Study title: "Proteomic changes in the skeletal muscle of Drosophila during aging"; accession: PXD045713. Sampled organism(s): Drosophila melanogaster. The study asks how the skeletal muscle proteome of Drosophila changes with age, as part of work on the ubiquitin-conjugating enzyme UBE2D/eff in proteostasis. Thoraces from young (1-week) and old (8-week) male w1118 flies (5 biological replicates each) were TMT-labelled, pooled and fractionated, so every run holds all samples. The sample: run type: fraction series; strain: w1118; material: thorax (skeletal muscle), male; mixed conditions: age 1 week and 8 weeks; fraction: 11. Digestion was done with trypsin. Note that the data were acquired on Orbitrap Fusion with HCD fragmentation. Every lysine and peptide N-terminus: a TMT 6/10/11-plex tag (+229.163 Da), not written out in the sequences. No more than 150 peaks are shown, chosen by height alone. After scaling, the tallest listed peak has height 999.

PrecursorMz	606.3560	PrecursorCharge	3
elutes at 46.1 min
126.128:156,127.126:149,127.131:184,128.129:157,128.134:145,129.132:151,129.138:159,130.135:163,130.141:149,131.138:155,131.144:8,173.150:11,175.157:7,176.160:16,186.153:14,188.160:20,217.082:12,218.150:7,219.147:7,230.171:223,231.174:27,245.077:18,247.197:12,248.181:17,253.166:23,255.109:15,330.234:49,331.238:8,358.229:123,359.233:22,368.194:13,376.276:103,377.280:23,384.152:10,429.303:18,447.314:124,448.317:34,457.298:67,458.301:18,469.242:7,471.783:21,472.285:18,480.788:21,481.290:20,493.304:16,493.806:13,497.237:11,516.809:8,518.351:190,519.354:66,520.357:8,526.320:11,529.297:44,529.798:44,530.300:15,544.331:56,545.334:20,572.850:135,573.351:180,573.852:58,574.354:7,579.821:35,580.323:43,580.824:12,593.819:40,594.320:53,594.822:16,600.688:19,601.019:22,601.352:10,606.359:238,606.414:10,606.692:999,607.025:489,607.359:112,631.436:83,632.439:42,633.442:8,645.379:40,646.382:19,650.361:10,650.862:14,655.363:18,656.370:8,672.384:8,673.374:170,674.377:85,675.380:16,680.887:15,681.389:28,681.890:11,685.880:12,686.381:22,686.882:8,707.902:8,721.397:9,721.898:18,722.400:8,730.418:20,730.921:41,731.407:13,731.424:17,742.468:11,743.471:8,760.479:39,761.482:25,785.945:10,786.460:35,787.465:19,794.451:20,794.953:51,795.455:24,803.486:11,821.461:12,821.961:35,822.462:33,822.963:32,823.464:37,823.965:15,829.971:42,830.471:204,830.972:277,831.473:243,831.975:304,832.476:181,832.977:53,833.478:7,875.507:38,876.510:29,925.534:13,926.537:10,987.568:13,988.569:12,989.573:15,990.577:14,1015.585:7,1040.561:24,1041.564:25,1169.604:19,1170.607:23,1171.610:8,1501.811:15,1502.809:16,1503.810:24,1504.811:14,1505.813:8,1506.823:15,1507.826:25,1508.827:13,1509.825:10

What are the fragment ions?
376.276 = y1, 447.314 = y2, 518.351 = y3, 631.436 = y4, 760.479 = y5, 875.507 = y6, 572.850 = y8++, 680.887 = y10++, 730.418 = y11++, 358.229 = b1, 457.298 = b2, 544.331 = b3, 673.374 = b4, 786.460 = b5, 471.783 = b6++, 529.297 = b7++, 593.819 = b8++, 650.361 = b9++, 685.880 = b10++, 721.397 = b11++, 742.468 = y5-H2O, 526.320 = b3-H2O, 655.363 = b4-H2O, 925.534 = b6-NH3, 1040.561 = b7-NH3, 1169.604 = b8-NH3, 330.234 = a1, 429.303 = a2, 645.379 = a4, 600.688 = parent-NH3+++, 606.359 = parent+++, 217.082 = int(SE), 245.077 = int(DE), 230.171 = cleaved tag, 126.128 = reporter ion, 127.126 = reporter ion, 127.131 = reporter ion, 128.129 = reporter ion, 128.134 = reporter ion, 129.132 = reporter ion, 129.138 = reporter ion, 130.135 = reporter ion, 130.141 = reporter ion, 131.138 = reporter ion, 131.144 = reporter ion, 231.174 = cleaved tag isotope, 331.238 = a1 isotope, 359.233 = b1 isotope, 377.280 = y1 isotope, 448.317 = y2 isotope, 458.301 = b2 isotope, 472.285 = b6++ isotope, 519.354 = y3 isotope, 520.357 = y3 2nd isotope, 529.798 = b7++ isotope, 530.300 = b7++ 2nd isotope, 545.334 = b3 isotope, 573.351 = y8++ isotope, 573.852 = y8++ 2nd isotope, 574.354 = y8++ 3rd isotope, 594.320 = b8++ isotope, 594.822 = b8++ 2nd isotope, 601.019 = parent-NH3+++ isotope, 601.352 = parent-NH3+++ 2nd isotope, 632.439 = y4 isotope, 633.442 = y4 2nd isotope, 646.382 = a4 isotope, 650.862 = b9++ isotope, 656.370 = b4-H2O isotope, 674.377 = b4 isotope, 675.380 = b4 2nd isotope, 743.471 = y5-H2O isotope, 761.482 = y5 isotope, 787.465 = b5 isotope, 876.510 = y6 isotope, 926.537 = b6-NH3 isotope, 1041.564 = b7-NH3 isotope, 1170.607 = b8-NH3 isotope, 1171.610 = b8-NH3 2nd isotope

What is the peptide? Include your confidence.
QVSELRDEIAAK (confidence 0.99)

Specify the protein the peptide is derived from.
Kinesin heavy chain (Khc, P17210), residues 736 to 747.

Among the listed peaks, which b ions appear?
b1, b2, b3, b4, b5, b6, b7, b8, b9, b10 and b11.

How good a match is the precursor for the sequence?
Calc. m/z 606.3559, error +0.1 ppm.